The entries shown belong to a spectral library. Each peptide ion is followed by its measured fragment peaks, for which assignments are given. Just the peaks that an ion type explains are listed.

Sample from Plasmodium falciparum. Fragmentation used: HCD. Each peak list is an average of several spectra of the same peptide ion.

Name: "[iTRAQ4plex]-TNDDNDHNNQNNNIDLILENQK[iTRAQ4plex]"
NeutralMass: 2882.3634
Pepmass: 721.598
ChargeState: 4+
mz: [775.445, 941.888, 662.361, 533.318, 291.216, 827.833, 819.322, 933.377, 770.812, 656.768, 713.791, 590.254, 592.739, 475.228, 402.247, 644.350, 229.094, 419.275, 110.071, 888.531, 645.336, 998.432, 762.301, 516.290, 705.277, 884.375, 145.108, 758.419, 1116.641, 243.135, 535.716]
y: [100, 99, 87, 79, 73, 72, 68, 52, 46, 40, 39, 38, 32, 29, 27, 24, 24, 24, 22, 22, 22, 21, 20, 20, 18, 16, 15, 15, 14, 14, 13]
ion: ["y(5)", "b(15)++", "y(4)", "y(3)", "y(1)", "b(13)++", "b(6)", "b(15)-NH3++", "b(12)++", "b(10)++", "b(11)++", "b(4)", "b(9)++", "b(3)", "y(2)-NH3", "y(4)-H2O", "int(NN)", "y(2)", "Imm-H", "y(6)", "y(4)-NH3", "b(16)++", "b(12)-NH3++", "y(3)-NH3", "b(11)-NH3++", "b(14)++", "cleaved tag", "y(5)-NH3", "y(8)", "int(LE)", "b(8)++"]
Chance of being right: 99%

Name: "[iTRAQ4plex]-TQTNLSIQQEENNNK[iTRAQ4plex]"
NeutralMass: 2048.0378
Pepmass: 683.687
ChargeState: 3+
mz: [771.417, 291.216, 589.310, 405.260, 702.395, 145.109, 789.428, 519.304, 633.348, 762.390, 101.071, 891.435, 884.501, 374.218, 229.094, 475.266, 1002.469, 388.233, 616.323, 457.256, 257.126, 242.151, 1019.494]
y: [100, 93, 90, 66, 63, 55, 47, 37, 35, 33, 30, 25, 22, 21, 19, 17, 17, 16, 15, 15, 14, 13, 13]
ion: ["b(6)-H2O", "y(1)", "b(4)", "y(2)", "b(5)", "cleaved tag", "b(6)", "y(3)", "y(4)", "y(5)", "Imm-Q", "y(6)", "b(7)-H2O", "b(2)", "int(NN)", "b(3)", "y(7)-NH3", "y(2)-NH3", "y(4)-NH3", "b(3)-H2O", "int(QQ)", "int(IQ)", "y(7)"]
Chance of being right: 99%

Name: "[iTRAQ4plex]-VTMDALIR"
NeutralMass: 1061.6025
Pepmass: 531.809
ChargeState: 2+
mz: [145.108, 175.118, 472.323, 819.437, 591.289, 271.175, 662.329, 216.181, 158.092, 244.176, 348.121, 419.158, 318.111, 587.348, 345.224, 718.390, 300.154, 775.411]
y: [100, 79, 56, 28, 21, 17, 17, 16, 14, 12, 11, 11, 7, 7, 7, 7, 6, 6]
ion: ["cleaved tag", "y(1)", "y(4)", "y(7)", "b(4)", "y(2)-NH3", "b(5)", "a(1)", "y(1)-NH3", "b(1)", "int(TMD)", "int(TMDA)", "int(MDA)", "y(5)", "b(2)", "y(6)", "int(DAL)", "b(6)"]
Chance of being right: 99%

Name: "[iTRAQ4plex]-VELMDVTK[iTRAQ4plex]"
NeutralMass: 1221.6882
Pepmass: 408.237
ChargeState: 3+
mz: [392.264, 291.216, 486.307, 373.222, 145.110, 732.376, 244.179, 458.312, 491.334, 606.362, 216.183, 617.351, 345.227, 374.254, 473.324, 588.352, 274.190]
y: [100, 85, 56, 47, 44, 21, 15, 13, 12, 10, 9, 8, 6, 6, 3, 3, 2]
ion: ["y(2)", "y(1)", "b(3)", "b(2)", "cleaved tag", "b(5)", "b(1)", "a(3)", "y(3)", "y(4)", "a(1)", "b(4)", "a(2)", "y(2)-H2O", "y(3)-H2O", "y(4)-H2O", "y(1)-NH3"]
Chance of being right: 99%